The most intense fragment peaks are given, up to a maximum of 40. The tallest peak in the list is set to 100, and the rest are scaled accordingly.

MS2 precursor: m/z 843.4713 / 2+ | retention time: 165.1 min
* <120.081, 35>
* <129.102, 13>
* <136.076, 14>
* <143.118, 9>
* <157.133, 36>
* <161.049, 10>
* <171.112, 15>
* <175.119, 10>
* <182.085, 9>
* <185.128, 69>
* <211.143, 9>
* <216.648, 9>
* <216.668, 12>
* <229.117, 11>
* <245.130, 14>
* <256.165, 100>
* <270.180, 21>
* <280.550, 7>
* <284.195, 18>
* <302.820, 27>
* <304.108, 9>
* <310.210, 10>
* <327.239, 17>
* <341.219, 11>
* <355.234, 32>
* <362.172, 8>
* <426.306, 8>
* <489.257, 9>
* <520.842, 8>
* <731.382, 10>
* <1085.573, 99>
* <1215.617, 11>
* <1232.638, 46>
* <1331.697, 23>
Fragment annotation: {"y1 +R": 175.119, "y3 +QW": 489.257, "y5 +LE": 731.382, "y9": 1085.573, "y10 +F": 1232.638, "b2 +AL": 185.128, "b3 +A": 256.165, "b4 +V": 355.234, "y10-NH3": 1215.617, "a2": 157.133, "a4": 327.239, "int. AV-CO": 143.118, "int. AV": 171.112, "int. FP": 245.130, "int. AVV": 270.180, "int. LAV": 284.195, "imm(F)": 120.081}
Interpretation: ALAVVFPGSLLEQWR
Confidence in the match: confident, 99%
Share of listed intensity explained: 73%; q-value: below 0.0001; From protein: Quinone-dependent D-lactate dehydrogenase (dld, B4ETB6); Measured neutral mass: 1684.928 Da; Order not shown by the fragments: A1-L2, P7-L10, L11-E12, Q13-W14

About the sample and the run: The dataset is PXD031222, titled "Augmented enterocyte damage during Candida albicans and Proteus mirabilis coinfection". Species listed for the study: Candida albicans and Proteus mirabilis HI4320. Enzymatic digestion was performed using trypsin. Tandem mass spectra were obtained on Q Exactive HF.